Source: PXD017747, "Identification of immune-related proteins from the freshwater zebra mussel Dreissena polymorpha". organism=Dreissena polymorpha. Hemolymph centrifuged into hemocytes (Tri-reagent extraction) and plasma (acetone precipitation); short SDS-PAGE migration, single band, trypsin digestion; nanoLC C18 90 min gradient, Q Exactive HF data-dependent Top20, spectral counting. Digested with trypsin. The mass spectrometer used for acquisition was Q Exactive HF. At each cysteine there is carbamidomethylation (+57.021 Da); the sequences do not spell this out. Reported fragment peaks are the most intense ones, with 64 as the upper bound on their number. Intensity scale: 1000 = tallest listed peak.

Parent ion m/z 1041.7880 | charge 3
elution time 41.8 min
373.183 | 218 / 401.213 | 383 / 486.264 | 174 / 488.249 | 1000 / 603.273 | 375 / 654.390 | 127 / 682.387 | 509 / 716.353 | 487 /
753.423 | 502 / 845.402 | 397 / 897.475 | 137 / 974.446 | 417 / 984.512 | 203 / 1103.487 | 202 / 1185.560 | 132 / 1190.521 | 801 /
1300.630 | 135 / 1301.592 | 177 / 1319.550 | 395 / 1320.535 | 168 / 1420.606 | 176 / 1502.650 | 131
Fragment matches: 373.183 b3; 401.213 y3; 486.264 b4; 488.249 y4; 603.273 y5; 654.390 a6; 682.387 b6; 716.353 y6; 753.423 b7; 845.402 y7; 897.475 b9; 974.446 y8; 984.512 b10; 1103.487 y9; 1190.521 y10; 1300.630 b13; 1319.550 y11; 1420.606 y12; 1502.650 b15
Putative peptide: SERLPVASGSSNDSDNSTESEEELDSPER
Conf.: 0.99
Mods: none | Calculated mass: 3122.3396 Da | Precursor mass error: +0.8 ppm | Bond coverage: 18 of 28 | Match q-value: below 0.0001 | Source protein: Serine/threonine-protein phosphatase 6 regulatory subunit 3 (DPMN_013024, A0A9D4N859) | Location: 348-376 | Species: Dreissena polymorpha | Order not shown by the fragments: S1-R3, P5-V6, S8-G9, S11-D13, S14-D15, N16-S17, P27-R29